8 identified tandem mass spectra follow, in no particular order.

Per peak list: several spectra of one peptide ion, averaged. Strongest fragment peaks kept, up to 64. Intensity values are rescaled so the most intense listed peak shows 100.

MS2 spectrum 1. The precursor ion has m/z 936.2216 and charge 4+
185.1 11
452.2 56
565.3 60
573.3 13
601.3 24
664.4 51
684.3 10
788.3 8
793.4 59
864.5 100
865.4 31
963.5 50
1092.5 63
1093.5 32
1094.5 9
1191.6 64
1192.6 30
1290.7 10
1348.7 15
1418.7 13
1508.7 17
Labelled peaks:
y3 452.2
y4 565.3
y5 664.4
y6 793.4
y7 864.5
y7 13C 865.4
y8 963.5
y9 1092.5
y9 13C 1093.5
y10 1191.6
y10 13C 1192.6
y11 1290.7
y13 1418.7
b14 1508.7
Interpretation: VYVGNLPYDVDSEGLAQIFDQAGVVEVAEVIYNR (0.90)
Order not shown by the fragments: V1-G14, L15-Q21, A22-G23, Y32-R34

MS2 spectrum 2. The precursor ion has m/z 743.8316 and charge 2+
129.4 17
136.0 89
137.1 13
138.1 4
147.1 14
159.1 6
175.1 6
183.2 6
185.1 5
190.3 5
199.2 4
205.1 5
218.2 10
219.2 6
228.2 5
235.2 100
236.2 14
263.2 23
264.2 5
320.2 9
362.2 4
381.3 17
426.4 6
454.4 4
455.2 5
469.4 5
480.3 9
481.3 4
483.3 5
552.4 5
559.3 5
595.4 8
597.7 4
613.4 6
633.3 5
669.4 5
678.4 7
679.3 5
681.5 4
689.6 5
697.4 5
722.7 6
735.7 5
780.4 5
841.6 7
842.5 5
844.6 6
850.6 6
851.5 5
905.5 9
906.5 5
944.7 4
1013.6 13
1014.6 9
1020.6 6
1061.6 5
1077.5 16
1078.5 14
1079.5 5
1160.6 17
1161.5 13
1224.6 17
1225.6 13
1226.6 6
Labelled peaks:
y1 147.1
y2 218.2
a2 235.2
b2 263.2
y3 381.3
y4 480.3
y5 595.4
y7 905.5
y7 13C 906.5
y8 1020.6
y9 1077.5
y10 1224.6
y10 13C 1225.6
Interpretation: YVFGDYM[Oxidation]DVYAK (0.99)
Order not shown by the fragments: Y1-V2, Y6-M7

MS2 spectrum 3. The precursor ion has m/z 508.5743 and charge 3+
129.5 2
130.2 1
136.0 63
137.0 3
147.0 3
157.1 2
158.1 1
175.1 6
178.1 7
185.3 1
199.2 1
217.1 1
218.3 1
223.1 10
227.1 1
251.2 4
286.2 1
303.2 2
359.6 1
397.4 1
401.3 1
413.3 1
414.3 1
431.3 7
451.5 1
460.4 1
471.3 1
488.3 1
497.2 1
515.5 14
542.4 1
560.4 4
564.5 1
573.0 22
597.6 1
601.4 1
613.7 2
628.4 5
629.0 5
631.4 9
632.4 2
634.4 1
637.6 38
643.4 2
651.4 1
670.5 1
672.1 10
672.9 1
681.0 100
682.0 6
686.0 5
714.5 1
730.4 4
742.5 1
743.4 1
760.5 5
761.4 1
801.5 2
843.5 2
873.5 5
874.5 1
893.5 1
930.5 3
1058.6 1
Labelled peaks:
imm. Y 136.0
y1 175.1
a2 223.1
b2 251.2
y3 431.3
y8²⁺ 515.5
y4 560.4
y9²⁺ 573.0
y10-H2O²⁺ 628.4
y5 631.4
y5 13C 632.4
y10²⁺ 637.6
y11-H2O²⁺ 672.1
y11²⁺ 681.0
y6 760.5
y6 13C 761.4
y7 873.5
y7 13C 874.5
Interpretation: YSEDRLEAEQQR (0.99)
Order not shown by the fragments: none

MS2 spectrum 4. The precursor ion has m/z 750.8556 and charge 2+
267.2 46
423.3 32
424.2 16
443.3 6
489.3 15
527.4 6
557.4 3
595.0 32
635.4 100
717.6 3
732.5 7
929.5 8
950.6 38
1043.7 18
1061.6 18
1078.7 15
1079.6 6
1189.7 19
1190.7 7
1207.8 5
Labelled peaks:
a2 267.2
b3 or y3 423.3
y10-H2O²⁺ 595.0
y5 635.4
y8 950.6
y9-NH3 or b9-NH3 1061.6
y9 1078.7
y9 13C 1079.6
y10-NH3 1189.7
y10-NH3 13C 1190.7
Interpretation: YMQQSDIPDYLK (0.90)
Order not shown by the fragments: Y1-Q3, S5-I7, P8-K12

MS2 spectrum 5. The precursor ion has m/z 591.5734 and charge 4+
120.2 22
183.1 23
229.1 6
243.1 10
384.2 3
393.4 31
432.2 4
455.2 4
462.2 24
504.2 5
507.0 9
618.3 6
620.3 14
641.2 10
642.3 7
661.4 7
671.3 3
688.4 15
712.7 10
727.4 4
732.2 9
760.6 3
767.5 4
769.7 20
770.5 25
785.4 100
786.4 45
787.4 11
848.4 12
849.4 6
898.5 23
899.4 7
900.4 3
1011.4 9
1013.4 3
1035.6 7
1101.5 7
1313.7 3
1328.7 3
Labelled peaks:
y7²⁺ 393.4
b4 455.2
y4 462.2
y6-NH3 671.3
y6 688.4
y7-H2O 767.5
y13²⁺ 769.7
y7 785.4
y7 13C 786.4
y8 898.5
y8 13C 899.4
y17²⁺ 1011.4
y9 1035.6
y11 1313.7
b11 1328.7
Interpretation: VQNLLEKPQYDHLPLIEASR (0.99)
Order not shown by the fragments: V1-N3, L5-K7, P8-Q9, Y10-D11, E17-R20

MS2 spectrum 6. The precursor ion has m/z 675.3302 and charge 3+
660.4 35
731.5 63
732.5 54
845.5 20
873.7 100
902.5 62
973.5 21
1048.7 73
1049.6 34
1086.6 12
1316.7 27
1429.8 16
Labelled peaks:
y6 660.4
y7 731.5
b16-H2O²⁺ 845.5
y17²⁺ 873.7
y10 1048.7
y10 13C 1049.6
y14-NH3 1429.8
Interpretation: YDIGEGFGHFGIAVEDVAK (0.90)
Order not shown by the fragments: Y1-D2, I3-H9, F10-I12, V14-K19

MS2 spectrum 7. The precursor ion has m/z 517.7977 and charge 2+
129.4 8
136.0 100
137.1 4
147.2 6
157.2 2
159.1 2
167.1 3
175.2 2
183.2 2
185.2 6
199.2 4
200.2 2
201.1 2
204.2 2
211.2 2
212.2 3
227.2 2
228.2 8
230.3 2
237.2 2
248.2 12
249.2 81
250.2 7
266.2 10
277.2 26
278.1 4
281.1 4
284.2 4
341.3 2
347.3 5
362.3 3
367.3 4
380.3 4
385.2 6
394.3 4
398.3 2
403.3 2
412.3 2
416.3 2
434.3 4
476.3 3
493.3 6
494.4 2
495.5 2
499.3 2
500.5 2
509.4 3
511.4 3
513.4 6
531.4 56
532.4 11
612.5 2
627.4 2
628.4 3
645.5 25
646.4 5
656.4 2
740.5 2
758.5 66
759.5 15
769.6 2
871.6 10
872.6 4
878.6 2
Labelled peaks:
y1 147.2
y2-H2O 230.3
y2 248.2
a2 249.2
y5²⁺ 266.2
b2 277.2
y3 347.3
a3 362.3
y4-H2O 416.3
y4 434.3
a4 476.3
y5-H2O 513.4
y5 531.4
y5 13C 532.4
y6-H2O 627.4
y6-NH3 628.4
y6 645.5
y6 13C 646.4
y7-H2O 740.5
y7 758.5
y7 13C 759.5
b7-H2O 769.6
y8 871.6
y8 13C 872.6
Interpretation: YLLNPSVTK (0.99)
Order not shown by the fragments: none

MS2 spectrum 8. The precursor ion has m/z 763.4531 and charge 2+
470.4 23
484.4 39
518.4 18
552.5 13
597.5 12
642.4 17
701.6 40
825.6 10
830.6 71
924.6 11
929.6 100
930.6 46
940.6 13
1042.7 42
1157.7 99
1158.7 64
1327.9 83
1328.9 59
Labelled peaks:
b5 484.4
b6 597.5
y6 701.6
b8 825.6
y7 830.6
y8 929.6
y8 13C 930.6
y9 1042.7
y10 1157.7
y10 13C 1158.7
y12 1327.9
y12 13C 1328.9
Interpretation: VVGIDIVELALWAK (0.90)
Order not shown by the fragments: G3-I4, L9-K14

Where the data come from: This sample is of Zea mays origin. MS2 fragmentation method: HCD. Fragments were measured at unit resolution, so match them within 0.5 m/z.